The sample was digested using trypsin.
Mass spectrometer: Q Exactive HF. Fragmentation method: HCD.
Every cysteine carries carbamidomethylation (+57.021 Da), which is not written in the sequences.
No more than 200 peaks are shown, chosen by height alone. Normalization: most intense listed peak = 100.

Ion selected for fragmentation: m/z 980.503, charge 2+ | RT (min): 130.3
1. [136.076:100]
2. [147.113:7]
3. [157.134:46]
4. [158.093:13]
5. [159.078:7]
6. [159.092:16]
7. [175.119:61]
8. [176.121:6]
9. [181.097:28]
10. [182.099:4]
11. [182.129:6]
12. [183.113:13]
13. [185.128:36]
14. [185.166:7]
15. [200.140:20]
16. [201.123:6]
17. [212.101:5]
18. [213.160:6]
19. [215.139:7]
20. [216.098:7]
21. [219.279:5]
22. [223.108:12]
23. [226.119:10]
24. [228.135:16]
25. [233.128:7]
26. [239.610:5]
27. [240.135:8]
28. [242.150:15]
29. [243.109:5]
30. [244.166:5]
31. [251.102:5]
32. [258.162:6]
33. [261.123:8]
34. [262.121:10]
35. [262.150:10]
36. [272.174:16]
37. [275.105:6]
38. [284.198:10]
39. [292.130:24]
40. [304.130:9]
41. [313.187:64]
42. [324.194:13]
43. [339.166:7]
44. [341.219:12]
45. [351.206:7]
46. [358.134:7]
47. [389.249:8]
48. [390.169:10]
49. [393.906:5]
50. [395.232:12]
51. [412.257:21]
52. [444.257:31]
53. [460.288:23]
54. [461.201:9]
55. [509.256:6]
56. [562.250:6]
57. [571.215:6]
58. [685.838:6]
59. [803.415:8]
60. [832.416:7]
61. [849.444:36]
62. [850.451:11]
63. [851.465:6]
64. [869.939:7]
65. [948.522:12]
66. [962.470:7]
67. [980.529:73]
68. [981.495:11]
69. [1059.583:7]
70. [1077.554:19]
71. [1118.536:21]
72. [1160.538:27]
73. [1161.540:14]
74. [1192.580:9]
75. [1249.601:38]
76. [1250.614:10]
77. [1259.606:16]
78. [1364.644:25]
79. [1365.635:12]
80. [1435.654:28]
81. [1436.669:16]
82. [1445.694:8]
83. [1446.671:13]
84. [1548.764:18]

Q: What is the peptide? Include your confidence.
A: ALQVLAN[Deamidated]GDEVPYEATLR - very strong

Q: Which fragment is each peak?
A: 175.119: y1+, 389.249: y3+, 460.288: y4+, 849.444: y7+, 948.522: y8+, 1077.554: y9+, 1192.580: y10+, 1249.601: y11+, 1364.644: y12+, 1435.654: y13+, 1548.764: y14+, 185.128: b2+, 313.187: b3+, 412.257: b4+, 158.093: y1-NH3+, 832.416: y7-NH3+, 395.232: b4-NH3+, 157.134: a2+, 185.166: int. VL-CO, 200.140: int. QV-CO, 213.160: int. VL, 215.139: int. TL, 228.135: int. QV, 233.128: int. PY-CO, 242.150: int. LQ, 261.123: int. PY, 284.198: int. VLA, 341.219: int. LQV, 390.169: int. PYE, 461.201: int. PYEA, 562.250: int. PYEAT, 136.076: imm Y, 176.121: y1+ isotope, 850.451: y7+ isotope, 1250.614: y11+ isotope, 1436.669: y13+ isotope